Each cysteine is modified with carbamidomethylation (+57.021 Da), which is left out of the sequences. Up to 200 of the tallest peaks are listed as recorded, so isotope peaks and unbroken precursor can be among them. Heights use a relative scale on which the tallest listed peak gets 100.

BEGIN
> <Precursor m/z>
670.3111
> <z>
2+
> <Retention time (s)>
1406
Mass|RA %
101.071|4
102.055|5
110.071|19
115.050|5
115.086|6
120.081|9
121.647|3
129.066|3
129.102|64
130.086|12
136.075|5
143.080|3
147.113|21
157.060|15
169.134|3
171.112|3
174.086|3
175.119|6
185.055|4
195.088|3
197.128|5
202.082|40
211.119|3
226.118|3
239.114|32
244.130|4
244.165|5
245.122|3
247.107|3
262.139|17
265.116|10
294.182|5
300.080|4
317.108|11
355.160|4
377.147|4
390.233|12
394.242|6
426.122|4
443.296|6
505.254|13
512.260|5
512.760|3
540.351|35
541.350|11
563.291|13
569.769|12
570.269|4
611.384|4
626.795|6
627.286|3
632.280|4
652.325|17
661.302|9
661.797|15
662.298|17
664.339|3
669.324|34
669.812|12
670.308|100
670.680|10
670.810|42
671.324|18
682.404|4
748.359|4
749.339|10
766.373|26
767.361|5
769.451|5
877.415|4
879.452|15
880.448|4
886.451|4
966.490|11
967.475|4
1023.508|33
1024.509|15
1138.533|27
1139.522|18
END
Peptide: SNDGSLNFDKDK
Est. probability: 99%
Modified residues: none
Formula: C55H86N16O23
Calculated mass: 1338.6052 Da
Precursor mass error: +1.8 ppm
Matched intensity: 62%
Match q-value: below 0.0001
Neutral mass: 1338.608 Da
Stretches of unproven order: none
Fragment ions:
parent 2+ 670.31
y1-H2O 129.10
parent 2+ iso1 670.81
b2 202.08
y9 1023.51
y10 1138.53
y6 766.37
y1 147.11
y5 652.33
parent-NH3 2+ iso1 662.30
y2 262.14
y7 879.45
parent-NH3 2+ 661.80
y9 iso1 1024.51
y4 505.25
y3 390.23
y1-NH3 130.09
y10 2+ 569.77
y8 966.49
b3 317.11
y6-NH3 749.34
Imm-F 120.08
parent-H2O 2+ 661.30
y11 2+ 626.80
y9 2+ 512.26
b3-NH3 300.08
b2-NH3 185.06
y10 2+ iso1 570.27
y7 iso1 880.45
y2-H2O 244.13
y6-H2O 748.36
int NFD 377.15
y9 2+ iso1 512.76
a2 174.09
Apparently also in the isolation window: HTPITFGNGNSNSAAPPAKK/3 at m/z 670.34, with b2 239.11, y4 443.30, y5 540.35, y6 611.38, y8 769.45

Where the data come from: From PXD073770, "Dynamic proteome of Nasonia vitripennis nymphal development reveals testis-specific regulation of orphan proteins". Organism(s): Nasonia vitripennis. The sample was digested using trypsin. Data were collected on Q Exactive HF.